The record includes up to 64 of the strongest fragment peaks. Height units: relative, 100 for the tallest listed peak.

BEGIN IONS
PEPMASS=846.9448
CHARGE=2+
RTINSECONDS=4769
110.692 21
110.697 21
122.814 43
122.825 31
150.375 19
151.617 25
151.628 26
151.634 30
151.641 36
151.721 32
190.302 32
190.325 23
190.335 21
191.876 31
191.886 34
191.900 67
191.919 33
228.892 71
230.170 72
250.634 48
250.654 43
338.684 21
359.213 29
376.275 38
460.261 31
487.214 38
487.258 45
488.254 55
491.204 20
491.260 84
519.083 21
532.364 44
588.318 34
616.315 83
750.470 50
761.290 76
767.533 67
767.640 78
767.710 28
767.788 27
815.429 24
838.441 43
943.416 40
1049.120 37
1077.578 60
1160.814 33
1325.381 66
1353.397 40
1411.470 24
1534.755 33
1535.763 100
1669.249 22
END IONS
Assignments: intact tag 230.170, b1 359.213, y1 376.275, a2 460.261, b2 488.254, y3 532.364, a3 588.318, b3 616.315, y5 750.470, precursor-NH3++ 838.441, b6 943.416, y8 1077.578
Assignment: (+229.16)-EEQPDDFAGVK(+229.16) - 99%
Chemical formula: C69[13C]8H119N15[15N]2O25; Calculated mass: 1691.8772 Da; Error: -1.3 ppm; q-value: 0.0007; Residues whose order the peaks leave open: P4-D6, F7-A8, G9-V10

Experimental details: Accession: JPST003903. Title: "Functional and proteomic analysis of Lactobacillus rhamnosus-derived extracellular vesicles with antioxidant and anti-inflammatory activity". The biological material was derived from Lacticaseibacillus rhamnosus. Vesicles lysed in 8 M urea, reduced with DTT, alkylated with iodoacetamide, trypsin digested, C18 desalted, TMT 6-plex labelled and pooled; nano-LC on PepMap C18 50 cm, 180 min gradient, Orbitrap Exploris 480. The sample: strain: BS-Pro-8 (KCTC 15876BP); material: bacterial vesicles (extracellular vesicles and cell-derived vesicles, pooled); method: TMT 6-plex, nano-LC C18, Orbitrap Exploris 480; tmt channels: extracellular vesicles and cell-derived vesicles. Protease: trypsin. The peptide ions were fragmented by HCD.